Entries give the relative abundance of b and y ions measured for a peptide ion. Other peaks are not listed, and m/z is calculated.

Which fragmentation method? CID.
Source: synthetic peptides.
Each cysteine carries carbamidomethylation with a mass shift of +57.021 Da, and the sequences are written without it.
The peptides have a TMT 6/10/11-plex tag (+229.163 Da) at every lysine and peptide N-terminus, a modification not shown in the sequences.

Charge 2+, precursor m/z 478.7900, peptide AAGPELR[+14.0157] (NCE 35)
[189.135, 13] = y1
[301.207, 7] = b1
[302.219, 88] = y2
[328.690, 1] = y6++
[372.244, 6] = b2
[429.266, 8] = b3
[431.261, 2] = y3
[526.319, 1] = b4
[528.314, 2] = y4
[585.336, 4] = y5
[655.361, 100] = b5
[656.373, 40] = y6
[768.445, 21] = b6

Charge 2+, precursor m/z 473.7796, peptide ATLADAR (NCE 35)
[175.119, 6] = y1
[246.156, 73] = y2
[301.207, 1] = b1
[402.255, 3] = b2
[432.220, 2] = y4
[515.339, 2] = b3
[586.376, 2] = b4
[646.352, 1] = y6
[701.403, 100] = b5
[772.440, 2] = b6

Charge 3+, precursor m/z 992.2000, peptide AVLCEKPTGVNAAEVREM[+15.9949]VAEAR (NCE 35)
[802.433, 29] = b5
[950.024, 14] = b14++
[1087.083, 29] = y18++
[1142.130, 14] = b17++
[1256.744, 14] = b7
[1365.222, 100] = b21++
[1400.740, 14] = b22++

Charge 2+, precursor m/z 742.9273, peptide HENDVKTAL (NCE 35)
[363.174, 1] = b4++
[367.229, 12] = b1
[380.760, 3] = y5++
[495.295, 2] = y7++
[496.272, 29] = b2
[591.338, 30] = b6++
[610.315, 8] = b3
[641.861, 26] = b7++
[661.445, 13] = y4
[677.380, 60] = b8++
[725.342, 100] = b4
[760.513, 49] = y5
[824.410, 6] = b5
[875.540, 6] = y6
[989.583, 20] = y7
[1118.625, 18] = y8

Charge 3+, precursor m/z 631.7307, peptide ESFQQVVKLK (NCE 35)
[188.642, 3] = y1++
[359.213, 22] = b1
[376.276, 50] = y1
[423.812, 22] = y3++
[446.245, 16] = b2
[473.347, 41] = y4++
[489.360, 50] = y2
[522.881, 29] = y5++
[586.910, 20] = y6++
[593.313, 26] = b3
[650.939, 15] = y7++
[702.916, 100] = b8++
[721.372, 23] = b4
[724.474, 25] = y8++
[759.458, 61] = b9++
[767.990, 85] = y9++
[846.618, 35] = y3
[849.430, 38] = b5
[945.686, 29] = y4
[948.499, 25] = b6
[1044.755, 6] = y5
[1047.567, 18] = b7
[1172.813, 3] = y6